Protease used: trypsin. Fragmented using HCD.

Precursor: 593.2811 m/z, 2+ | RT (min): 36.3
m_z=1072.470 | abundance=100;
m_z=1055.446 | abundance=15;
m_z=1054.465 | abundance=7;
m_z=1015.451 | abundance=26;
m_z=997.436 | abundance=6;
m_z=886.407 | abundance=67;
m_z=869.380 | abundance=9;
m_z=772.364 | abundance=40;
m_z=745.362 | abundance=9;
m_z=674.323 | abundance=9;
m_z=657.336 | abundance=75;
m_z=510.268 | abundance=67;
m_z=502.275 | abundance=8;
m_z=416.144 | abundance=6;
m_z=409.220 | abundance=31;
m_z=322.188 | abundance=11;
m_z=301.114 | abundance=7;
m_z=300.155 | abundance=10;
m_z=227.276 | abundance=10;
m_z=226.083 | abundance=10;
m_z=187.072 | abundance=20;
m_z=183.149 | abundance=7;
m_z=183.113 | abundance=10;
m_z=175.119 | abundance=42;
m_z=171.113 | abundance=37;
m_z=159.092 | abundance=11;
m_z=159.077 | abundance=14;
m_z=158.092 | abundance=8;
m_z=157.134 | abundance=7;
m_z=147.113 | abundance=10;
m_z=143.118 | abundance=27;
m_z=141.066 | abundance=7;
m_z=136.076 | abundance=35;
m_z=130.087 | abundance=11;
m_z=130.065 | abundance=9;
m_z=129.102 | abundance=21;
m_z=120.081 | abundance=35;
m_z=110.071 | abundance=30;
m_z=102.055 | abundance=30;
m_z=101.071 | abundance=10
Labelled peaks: 175.12 is y1+ | 322.19 is y2+ | 409.22 is y3+ | 510.27 is y4+ | 657.34 is y5+ | 772.36 is y6+ | 886.41 is y7+ | 1015.45 is y8+ | 1072.47 is y9+ | 171.11 is b2+ | 300.16 is b3+ | 158.09 is y1-NH3+ | 869.38 is y7-NH3+ | 997.44 is y8-H2O+ | 1054.47 is y9-H2O+ | 1055.45 is y9-NH3+ | 143.12 is a2+ | 159.08 is internal GE-CO | 187.07 is internal GE | 301.11 is internal GEN | 416.14 is internal GEND | 102.06 is imm. E | 120.08 is imm. F
Top candidate: LGENDFTSFR (prob. 50%); alternatively IGENDFTSFR (prob. 50%)
The sequence fits with Ile and with Leu.
Neutral mass: 1184.548 Da